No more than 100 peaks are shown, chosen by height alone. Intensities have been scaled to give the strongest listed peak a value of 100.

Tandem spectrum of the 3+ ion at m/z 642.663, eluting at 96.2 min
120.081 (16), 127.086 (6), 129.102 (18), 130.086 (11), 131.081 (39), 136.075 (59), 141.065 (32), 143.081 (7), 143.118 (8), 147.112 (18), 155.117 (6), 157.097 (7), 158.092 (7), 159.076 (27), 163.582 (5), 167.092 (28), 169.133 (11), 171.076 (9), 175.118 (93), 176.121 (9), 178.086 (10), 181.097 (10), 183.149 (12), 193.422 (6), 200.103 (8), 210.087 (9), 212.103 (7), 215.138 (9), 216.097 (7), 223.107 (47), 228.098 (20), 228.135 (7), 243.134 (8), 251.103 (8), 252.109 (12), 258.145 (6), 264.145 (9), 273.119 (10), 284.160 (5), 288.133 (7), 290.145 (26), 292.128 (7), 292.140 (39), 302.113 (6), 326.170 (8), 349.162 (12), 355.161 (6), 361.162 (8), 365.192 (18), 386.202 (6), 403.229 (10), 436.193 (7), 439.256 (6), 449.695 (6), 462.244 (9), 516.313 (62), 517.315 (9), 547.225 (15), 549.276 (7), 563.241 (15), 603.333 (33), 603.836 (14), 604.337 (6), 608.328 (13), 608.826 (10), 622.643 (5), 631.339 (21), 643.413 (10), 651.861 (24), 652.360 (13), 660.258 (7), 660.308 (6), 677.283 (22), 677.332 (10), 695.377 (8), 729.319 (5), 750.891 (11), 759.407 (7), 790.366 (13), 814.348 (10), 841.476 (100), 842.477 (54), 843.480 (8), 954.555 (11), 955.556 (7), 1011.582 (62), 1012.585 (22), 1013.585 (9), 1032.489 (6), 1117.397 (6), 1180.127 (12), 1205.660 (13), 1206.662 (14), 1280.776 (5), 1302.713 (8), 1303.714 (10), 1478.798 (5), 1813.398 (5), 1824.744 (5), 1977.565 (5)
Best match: GTSYQSPH(cam)GIPIDLLDR
Match confidence: probable
Formula: C84H132N24O28 | Matched intensity: 69% | Bonds covered: 13 of 16 | Source protein: RuvB-like 2 (RUVBL2, Q9Y230) | Protein's organism: Homo sapiens | Observed mass: 1924.967 Da
Fragment annotation:
| m/z | ion |
|---|---|
| 131.08 | a2 |
| 136.08 | imm Y |
| 141.07 | b2-H2O |
| 158.09 | y1-NH3 |
| 159.08 | b2 |
| 175.12 | y1 |
| 176.12 | y1+i |
| 216.10 | int(QS) |
| 223.11 | int(SY-CO) |
| 228.10 | b3-H2O |
| 251.10 | int(SY) |
| 252.11 | int(H(cam)G) |
| 264.15 | int(PH(cam)-CO) |
| 273.12 | y2-NH3 |
| 290.15 | y2 |
| 292.13 | int(YQ) |
| 292.14 | int(PH(cam)) |
| 326.17 | int(PID) |
| 349.16 | int(PH(cam)G) |
| 365.19 | int(H(cam)GI) |
| 386.20 | y3-NH3 |
| 403.23 | y3 |
| 436.19 | int(SPH(cam)G) |
| 439.26 | int(IPID) |
| 462.24 | int(PH(cam)GI) |
| 516.31 | y4 |
| 517.32 | y4+i |
| 603.33 | y10²⁺ |
| 603.84 | y10²⁺+i |
| 604.34 | y10²⁺+2i |
| 631.34 | y5 |
| 651.86 | y11²⁺ |
| 652.36 | y11²⁺+i |
| 695.38 | y12²⁺ |
| 750.89 | y13-NH3²⁺ |
| 759.41 | y13²⁺ |
| 841.48 | y7 |
| 842.48 | y7+i |
| 843.48 | y7+2i |
| 954.56 | y8 |
| 955.56 | y8+i |
| 1011.58 | y9 |
| 1012.59 | y9+i |
| 1013.59 | y9+2i |
| 1205.66 | y10 |
| 1206.66 | y10+i |
| 1302.71 | y11 |
| 1303.71 | y11+i |

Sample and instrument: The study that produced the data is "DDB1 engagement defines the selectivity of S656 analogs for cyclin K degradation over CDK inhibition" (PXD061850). Organism(s): Homo sapiens. The sample: strain: OCI-AML5; material: cells. Protease used: trypsin. Recorded with HCD fragmentation (instrument: Q Exactive HF).